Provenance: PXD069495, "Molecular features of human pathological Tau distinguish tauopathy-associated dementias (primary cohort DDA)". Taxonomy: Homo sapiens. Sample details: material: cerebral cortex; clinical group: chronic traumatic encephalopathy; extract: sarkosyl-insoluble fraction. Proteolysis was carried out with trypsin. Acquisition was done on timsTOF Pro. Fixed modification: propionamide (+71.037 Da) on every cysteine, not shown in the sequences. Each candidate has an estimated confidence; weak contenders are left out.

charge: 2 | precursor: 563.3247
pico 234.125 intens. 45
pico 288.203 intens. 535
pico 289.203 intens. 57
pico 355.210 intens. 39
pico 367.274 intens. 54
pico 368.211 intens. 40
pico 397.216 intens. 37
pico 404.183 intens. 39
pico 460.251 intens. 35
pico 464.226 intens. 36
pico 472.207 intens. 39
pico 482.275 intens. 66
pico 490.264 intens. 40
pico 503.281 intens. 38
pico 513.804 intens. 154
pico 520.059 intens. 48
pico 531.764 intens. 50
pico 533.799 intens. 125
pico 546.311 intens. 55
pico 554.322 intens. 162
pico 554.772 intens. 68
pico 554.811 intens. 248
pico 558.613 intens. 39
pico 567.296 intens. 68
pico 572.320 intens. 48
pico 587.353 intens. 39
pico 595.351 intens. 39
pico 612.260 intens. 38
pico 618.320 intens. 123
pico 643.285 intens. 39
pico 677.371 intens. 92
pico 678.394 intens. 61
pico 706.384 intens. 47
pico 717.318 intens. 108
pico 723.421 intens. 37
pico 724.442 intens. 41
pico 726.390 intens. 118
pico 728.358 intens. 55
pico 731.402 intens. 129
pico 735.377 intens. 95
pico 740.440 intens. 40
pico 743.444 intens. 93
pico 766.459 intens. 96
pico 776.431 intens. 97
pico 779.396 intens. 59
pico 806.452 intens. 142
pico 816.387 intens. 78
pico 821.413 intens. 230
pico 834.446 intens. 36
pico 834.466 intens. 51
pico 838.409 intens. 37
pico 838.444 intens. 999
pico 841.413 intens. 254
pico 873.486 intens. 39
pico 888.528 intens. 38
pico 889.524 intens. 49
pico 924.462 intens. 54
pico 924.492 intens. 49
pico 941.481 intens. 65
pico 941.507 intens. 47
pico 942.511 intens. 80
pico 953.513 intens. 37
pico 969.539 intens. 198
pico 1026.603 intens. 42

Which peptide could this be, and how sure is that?
RPEVLQDLR
Match confidence: 0.99

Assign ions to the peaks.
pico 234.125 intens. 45 none
pico 288.203 intens. 535 y2
pico 289.203 intens. 57 none
pico 355.210 intens. 39 a3
pico 367.274 intens. 54 none
pico 368.211 intens. 40 none
pico 397.216 intens. 37 none
pico 404.183 intens. 39 none
pico 460.251 intens. 35 none
pico 464.226 intens. 36 none
pico 472.207 intens. 39 none
pico 482.275 intens. 66 b4
pico 490.264 intens. 40 none
pico 503.281 intens. 38 none
pico 513.804 intens. 154 none
pico 520.059 intens. 48 none
pico 531.764 intens. 50 none
pico 533.799 intens. 125 none
pico 546.311 intens. 55 none
pico 554.322 intens. 162 precursor-H2O^2+
pico 554.772 intens. 68 none
pico 554.811 intens. 248 precursor-NH3^2+
pico 558.613 intens. 39 none
pico 567.296 intens. 68 none
pico 572.320 intens. 48 none
pico 587.353 intens. 39 none
pico 595.351 intens. 39 none
pico 612.260 intens. 38 none
pico 618.320 intens. 123 none
pico 643.285 intens. 39 none
pico 677.371 intens. 92 none
pico 678.394 intens. 61 none
pico 706.384 intens. 47 b6-NH3
pico 717.318 intens. 108 none
pico 723.421 intens. 37 b6
pico 724.442 intens. 41 none
pico 726.390 intens. 118 none
pico 728.358 intens. 55 none
pico 731.402 intens. 129 none
pico 735.377 intens. 95 none
pico 740.440 intens. 40 none
pico 743.444 intens. 93 y6
pico 766.459 intens. 96 none
pico 776.431 intens. 97 none
pico 779.396 intens. 59 none
pico 806.452 intens. 142 none
pico 816.387 intens. 78 none
pico 821.413 intens. 230 b7-NH3
pico 834.446 intens. 36 none
pico 834.466 intens. 51 none
pico 838.409 intens. 37 none
pico 838.444 intens. 999 b7
pico 841.413 intens. 254 none
pico 873.486 intens. 39 none
pico 888.528 intens. 38 none
pico 889.524 intens. 49 none
pico 924.462 intens. 54 none
pico 924.492 intens. 49 none
pico 941.481 intens. 65 none
pico 941.507 intens. 47 none
pico 942.511 intens. 80 none
pico 953.513 intens. 37 none
pico 969.539 intens. 198 y8
pico 1026.603 intens. 42 none

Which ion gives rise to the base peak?
The peak at m/z 838.444 is the ion b7, which here means the first 7 residues (RPEVLQD), charge 1+.

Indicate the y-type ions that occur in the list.
y2, y6 and y8.